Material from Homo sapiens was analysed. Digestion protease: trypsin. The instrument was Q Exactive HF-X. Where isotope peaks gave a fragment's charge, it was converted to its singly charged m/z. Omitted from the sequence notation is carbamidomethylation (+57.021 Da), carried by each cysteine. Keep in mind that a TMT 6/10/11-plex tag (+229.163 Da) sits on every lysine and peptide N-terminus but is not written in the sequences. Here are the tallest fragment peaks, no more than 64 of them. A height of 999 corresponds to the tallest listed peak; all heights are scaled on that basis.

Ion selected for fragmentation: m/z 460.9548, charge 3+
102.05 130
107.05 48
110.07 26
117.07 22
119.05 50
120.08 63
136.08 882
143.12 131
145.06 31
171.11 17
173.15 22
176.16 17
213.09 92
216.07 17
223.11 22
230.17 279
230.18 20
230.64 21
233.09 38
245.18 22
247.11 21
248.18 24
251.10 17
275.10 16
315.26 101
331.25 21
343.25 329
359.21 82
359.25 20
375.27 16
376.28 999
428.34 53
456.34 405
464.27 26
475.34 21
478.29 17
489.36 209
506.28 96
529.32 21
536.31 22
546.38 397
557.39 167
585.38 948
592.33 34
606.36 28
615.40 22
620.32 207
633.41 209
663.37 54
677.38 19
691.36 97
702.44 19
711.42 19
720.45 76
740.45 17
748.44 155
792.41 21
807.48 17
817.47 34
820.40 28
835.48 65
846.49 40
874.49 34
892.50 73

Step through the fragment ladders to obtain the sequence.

Precursor record: m/z 460.9548 | charge 3+ | neutral mass 1379.843 Da.

Beginning at water plus a proton (19.018), read the y ions from the C-terminus:
y1 376.28: +357.26 = K(+229.16)
y2 489.36: +113.08 = L/I
y3 546.38: +57.02 = G
y4 633.41: +87.03 = S
Step from the last y ion to MH+: 747.44 = a stretch of undetermined residues

The b-ion series, read from the N-terminus, with a start of 1.007 (one proton):
b1 343.25: +342.24 = L/I with the terminal +229.16
b2 456.34: +113.09 = L/I
b3 585.38: +129.04 = E
b4 748.44: +163.06 = Y
b5 835.48: +87.04 = S
b6 892.50: +57.02 = G
Remainder from the last b ion to MH+ minus water: 470.34 = a gap (could be K(+229.16) + L/I, in either order)

Sequence matched: LLEYSGLK (theoretical mass 1379.843 Da). These steps cannot tell L from I.

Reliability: 0.99
Fragment matches: y1 = 376.28, y2 = 489.36, y2++ = 245.18, y3 = 546.38, y4 = 633.41, b1 = 343.25, b2 = 456.34, b3 = 585.38, b4 = 748.44, b5 = 835.48, b6 = 892.50, y1-NH3 = 359.25, y4-H2O = 615.40, b5-H2O = 817.47, b6-H2O = 874.49, a1 = 315.26, a2 = 428.34, a3 = 557.39, a4 = 720.45, a5 = 807.48, int(SG-CO) = 117.07, int(GL-CO) = 143.12, int(SG) = 145.06, int(GL) = 171.11, int(YS-CO) = 223.11, int(YS-H2O) = 233.09, int(YS) = 251.10, immonium E = 102.05, immonium Y = 136.08, whole tag = 230.17